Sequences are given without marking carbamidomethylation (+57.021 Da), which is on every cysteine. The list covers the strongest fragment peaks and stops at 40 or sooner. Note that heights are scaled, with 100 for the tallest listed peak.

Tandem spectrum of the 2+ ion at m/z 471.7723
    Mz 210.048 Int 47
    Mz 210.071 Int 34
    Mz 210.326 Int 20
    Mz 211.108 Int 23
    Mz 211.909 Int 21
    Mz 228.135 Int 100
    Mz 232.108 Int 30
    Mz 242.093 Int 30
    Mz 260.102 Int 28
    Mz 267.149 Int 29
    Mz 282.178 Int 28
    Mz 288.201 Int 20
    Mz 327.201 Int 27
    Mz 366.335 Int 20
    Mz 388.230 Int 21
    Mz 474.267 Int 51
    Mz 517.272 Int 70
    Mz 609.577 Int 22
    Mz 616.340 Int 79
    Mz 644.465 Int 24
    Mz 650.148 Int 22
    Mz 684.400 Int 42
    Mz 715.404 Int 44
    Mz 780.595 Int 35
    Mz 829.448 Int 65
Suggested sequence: INVVEVNR (99%)
Formula: C40H71N13O13
Intensity explained: 46%
Backbone bonds with an ion: 5 of 7
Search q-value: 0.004
From protein: Small ribosomal subunit protein uS3 (rpsC, B1XJT3)
Residues: 103-110
Neutral mass: 941.530 Da
Order taken from the database: V6-R8
Ions assigned:
    Mz 210.048 Int 47 [n/a]
    Mz 210.071 Int 34 [n/a]
    Mz 210.326 Int 20 [n/a]
    Mz 211.108 Int 23 [b(2)-NH3]
    Mz 211.909 Int 21 [n/a]
    Mz 228.135 Int 100 [b(2)]
    Mz 232.108 Int 30 [n/a]
    Mz 242.093 Int 30 [n/a]
    Mz 260.102 Int 28 [n/a]
    Mz 267.149 Int 29 [n/a]
    Mz 282.178 Int 28 [n/a]
    Mz 288.201 Int 20 [n/a]
    Mz 327.201 Int 27 [b(3)]
    Mz 366.335 Int 20 [n/a]
    Mz 388.230 Int 21 [y(3)]
    Mz 474.267 Int 51 [n/a]
    Mz 517.272 Int 70 [y(4)]
    Mz 609.577 Int 22 [n/a]
    Mz 616.340 Int 79 [y(5)]
    Mz 644.465 Int 24 [n/a]
    Mz 650.148 Int 22 [n/a]
    Mz 684.400 Int 42 [n/a]
    Mz 715.404 Int 44 [y(6)]
    Mz 780.595 Int 35 [n/a]
    Mz 829.448 Int 65 [y(7)]

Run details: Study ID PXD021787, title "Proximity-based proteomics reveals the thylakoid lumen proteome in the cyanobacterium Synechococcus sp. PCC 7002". Species in the dataset: Synechococcus sp. and Picosynechococcus sp. PCC 7002. Experimental condition: strain: PCC 7002; material: cells; medium: A+ medium, 37 °C, continuous light; treatment: biotin-phenol 2.5 mM 30 min then H2O2 10 mM 1 min (APEX2 labelling); extract: streptavidin enrichment of biotinylated proteins, on-bead trypsin digest. Enzyme: trypsin. The spectra were recorded on Q Exactive HF-X. These are deconvoluted peaks, so an ion of higher charge, the precursor included, can appear at its 1+ m/z.